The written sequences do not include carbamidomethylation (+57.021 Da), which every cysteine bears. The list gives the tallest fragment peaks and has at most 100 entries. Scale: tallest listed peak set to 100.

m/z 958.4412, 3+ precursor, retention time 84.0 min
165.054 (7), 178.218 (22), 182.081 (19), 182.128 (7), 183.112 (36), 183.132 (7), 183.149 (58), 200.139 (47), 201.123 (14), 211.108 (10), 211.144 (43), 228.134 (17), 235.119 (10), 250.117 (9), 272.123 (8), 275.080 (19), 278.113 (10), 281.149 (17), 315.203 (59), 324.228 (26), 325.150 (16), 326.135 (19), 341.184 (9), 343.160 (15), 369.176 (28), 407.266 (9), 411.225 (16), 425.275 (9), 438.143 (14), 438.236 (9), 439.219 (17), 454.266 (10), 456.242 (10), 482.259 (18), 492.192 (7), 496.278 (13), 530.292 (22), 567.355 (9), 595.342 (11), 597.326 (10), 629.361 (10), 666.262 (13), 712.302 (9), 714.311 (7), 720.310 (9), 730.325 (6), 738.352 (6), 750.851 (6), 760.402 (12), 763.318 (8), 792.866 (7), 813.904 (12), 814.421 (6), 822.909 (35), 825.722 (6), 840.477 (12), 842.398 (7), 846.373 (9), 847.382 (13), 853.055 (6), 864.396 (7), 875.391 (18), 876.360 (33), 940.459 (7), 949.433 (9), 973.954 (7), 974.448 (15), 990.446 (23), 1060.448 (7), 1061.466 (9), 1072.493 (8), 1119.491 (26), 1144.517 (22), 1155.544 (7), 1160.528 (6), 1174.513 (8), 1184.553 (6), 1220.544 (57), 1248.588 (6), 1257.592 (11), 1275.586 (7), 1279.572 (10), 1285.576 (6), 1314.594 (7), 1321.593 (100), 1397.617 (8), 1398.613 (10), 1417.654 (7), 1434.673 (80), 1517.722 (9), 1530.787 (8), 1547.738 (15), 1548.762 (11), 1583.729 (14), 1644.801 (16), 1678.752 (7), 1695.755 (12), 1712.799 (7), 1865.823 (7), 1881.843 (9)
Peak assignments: 182.081 = y1; 200.139 = a2; 211.108 = b2-NH3; 228.134 = b2; 281.149 = y2; 325.150 = b3-H2O; 326.135 = b3-NH3; 343.160 = b3; 438.143 = internal CNY; 438.236 = b4-H2O; 439.219 = y4; 456.242 = b4; 712.302 = b6-H2O; 730.325 = b6; 876.360 = b7-NH3; 973.954 = b18-NH3 2+; 974.448 = b8-H2O; 1061.466 = b9-H2O; 1072.493 = y20 2+; 1144.517 = y10; 1160.528 = b21 2+; 1257.592 = y23-NH3 2+; 1275.586 = b11-NH3; 1314.594 = y24-H2O 2+; 1678.752 = y16-NH3; 1695.755 = y16; 1712.799 = b16-NH3; 1881.843 = y18
Top candidate: QVDLCNYVSVNGATAHPHIENDGTVY (90%)
Cleavages seen: 11 of 25
Source protein: Retinoid isomerohydrolase (RPE65, Q16518)
Position in protein: 165-190
Neutral mass: 2872.302 Da
Termini: one end was not made by the enzyme
Order taken from the database: Q1-V2, C5-N6, Y7-V8, S9-V10, N11-H16, P17-N21, G23-T24

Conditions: The sample was taken from Homo sapiens. Sample conditions: material: retinal pigment epithelium, organelle-enriched fraction; clinical group: early AMD (Minnesota Grading System stage 2). Peptides were generated by digestion with trypsin. Note that the instrument was Orbitrap Fusion Lumos.